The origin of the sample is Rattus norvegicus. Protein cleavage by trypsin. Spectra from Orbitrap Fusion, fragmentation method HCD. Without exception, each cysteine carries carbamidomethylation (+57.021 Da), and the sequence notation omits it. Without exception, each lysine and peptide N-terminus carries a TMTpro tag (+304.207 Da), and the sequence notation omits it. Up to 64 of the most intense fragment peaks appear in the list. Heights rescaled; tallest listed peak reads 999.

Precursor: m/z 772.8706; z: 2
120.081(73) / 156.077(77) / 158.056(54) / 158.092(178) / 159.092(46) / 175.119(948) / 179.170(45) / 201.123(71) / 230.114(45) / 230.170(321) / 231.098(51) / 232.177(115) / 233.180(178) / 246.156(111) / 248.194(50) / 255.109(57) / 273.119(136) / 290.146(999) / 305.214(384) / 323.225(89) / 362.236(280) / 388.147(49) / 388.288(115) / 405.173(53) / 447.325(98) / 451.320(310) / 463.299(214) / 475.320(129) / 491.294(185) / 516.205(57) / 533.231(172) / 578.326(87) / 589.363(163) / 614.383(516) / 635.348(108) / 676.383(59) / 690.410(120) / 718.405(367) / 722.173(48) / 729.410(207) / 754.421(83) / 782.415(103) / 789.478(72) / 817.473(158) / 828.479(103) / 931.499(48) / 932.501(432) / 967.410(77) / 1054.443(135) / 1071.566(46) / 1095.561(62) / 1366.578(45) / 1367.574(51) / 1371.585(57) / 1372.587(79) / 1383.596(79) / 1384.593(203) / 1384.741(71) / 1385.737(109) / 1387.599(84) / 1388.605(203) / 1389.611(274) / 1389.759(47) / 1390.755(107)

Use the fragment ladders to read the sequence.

Neutral precursor mass: 1543.727 Da, from m/z 772.8706 at charge 2+.

From the C-terminus, the y series, with water plus one proton (19.018) as its origin:
y1 175.119: +156.101 = R
y2 290.146: +115.027 = D
y3 405.173: +115.027 = D
y4 533.231: +128.058 = Q
y? 967.410: +434.179 = an unread stretch
y? 1054.443: +87.033 = S
Subtracting the last y ion from MH+: 490.29 = W with the terminal +304.21

Beginning at a proton (1.007), read the b ions from the N-terminus:
b1 491.294: +490.287 = W with the terminal +304.21
b2 578.326: +87.032 = S
b3 635.348: +57.022 = G
b4 782.415: +147.067 = F

Between the cleavages of b 782.415 and y 533.231, by the precursor mass: 230.10 = a gap, perhaps E + T, or M + V

That gives WSGF{230.10}QDDR; these steps do not settle the rest.

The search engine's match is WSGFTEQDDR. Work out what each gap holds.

TE accounts for the 230.10 gap (calc. 230.090).
Peptide mass: 1543.723 Da (calculated).

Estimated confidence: near certain, 99%
Fragment ions: 290.146 y2, 175.119 y1, 305.214 intact tag, 463.299 a1, 491.294 b1, 158.092 y1-NH3, 533.231 y4, 273.119 y2-NH3, 1054.443 y9, 635.348 b3, 782.415 b4, 578.326 b2, 754.421 a4, 967.410 y8, 120.081 immonium F, 516.205 y4-NH3, 405.173 y3, 388.147 y3-NH3, 159.092 immonium W